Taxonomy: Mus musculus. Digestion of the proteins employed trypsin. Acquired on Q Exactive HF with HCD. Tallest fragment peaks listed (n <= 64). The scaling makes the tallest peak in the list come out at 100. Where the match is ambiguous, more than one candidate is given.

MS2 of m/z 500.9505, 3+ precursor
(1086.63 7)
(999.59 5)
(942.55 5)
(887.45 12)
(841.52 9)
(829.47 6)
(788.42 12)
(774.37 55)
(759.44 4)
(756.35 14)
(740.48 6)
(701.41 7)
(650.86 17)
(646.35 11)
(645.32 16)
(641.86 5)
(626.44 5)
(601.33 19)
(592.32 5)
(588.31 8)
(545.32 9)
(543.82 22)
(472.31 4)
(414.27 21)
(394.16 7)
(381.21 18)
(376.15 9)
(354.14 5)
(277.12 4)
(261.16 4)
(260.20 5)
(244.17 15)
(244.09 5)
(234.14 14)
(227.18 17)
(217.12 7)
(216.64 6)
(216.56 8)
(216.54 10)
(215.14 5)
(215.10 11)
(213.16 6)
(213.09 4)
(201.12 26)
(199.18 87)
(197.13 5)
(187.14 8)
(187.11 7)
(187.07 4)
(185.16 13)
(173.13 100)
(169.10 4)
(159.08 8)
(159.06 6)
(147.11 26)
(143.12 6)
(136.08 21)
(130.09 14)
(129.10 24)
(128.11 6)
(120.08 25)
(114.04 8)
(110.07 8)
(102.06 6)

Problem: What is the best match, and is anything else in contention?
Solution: SIVDSGTTNLRLPK
Reliability: almost certain

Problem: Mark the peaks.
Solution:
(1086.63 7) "y10"
(999.59 5) "y9"
(942.55 5) "unknown"
(887.45 12) "unknown"
(841.52 9) "y7"
(829.47 6) "unknown"
(788.42 12) "unknown"
(774.37 55) "unknown"
(759.44 4) "unknown"
(756.35 14) "unknown"
(740.48 6) "y6"
(701.41 7) "unknown"
(650.86 17) "y12(2+)"
(646.35 11) "unknown"
(645.32 16) "unknown"
(641.86 5) "y12-18(2+)"
(626.44 5) "y5"
(601.33 19) "y11(2+)"
(592.32 5) "y11-18(2+)"
(588.31 8) "unknown"
(545.32 9) "unknown"
(543.82 22) "y10(2+)"
(472.31 4) "unknown"
(414.27 21) "unknown"
(394.16 7) "unknown"
(381.21 18) "unknown"
(376.15 9) "unknown"
(354.14 5) "unknown"
(277.12 4) "unknown"
(261.16 4) "unknown"
(260.20 5) "unknown"
(244.17 15) "y2"
(244.09 5) "unknown"
(234.14 14) "unknown"
(227.18 17) "unknown"
(217.12 7) "unknown"
(216.64 6) "unknown"
(216.56 8) "unknown"
(216.54 10) "unknown"
(215.14 5) "unknown"
(215.10 11) "unknown"
(213.16 6) "unknown"
(213.09 4) "unknown"
(201.12 26) "b2"
(199.18 87) "unknown"
(197.13 5) "unknown"
(187.14 8) "unknown"
(187.11 7) "unknown"
(187.07 4) "unknown"
(185.16 13) "unknown"
(173.13 100) "a2"
(169.10 4) "unknown"
(159.08 8) "unknown"
(159.06 6) "unknown"
(147.11 26) "y1"
(143.12 6) "unknown"
(136.08 21) "unknown"
(130.09 14) "y1-17"
(129.10 24) "y1-18"
(128.11 6) "unknown"
(120.08 25) "unknown"
(114.04 8) "unknown"
(110.07 8) "unknown"
(102.06 6) "unknown"
Further peaks fit a co-eluting peptide: LIETYFSK (2+), giving b2 (227.18) | y2 (234.14) | y3 (381.21) | y5 (645.32) | y6 (774.37) | y7 (887.45)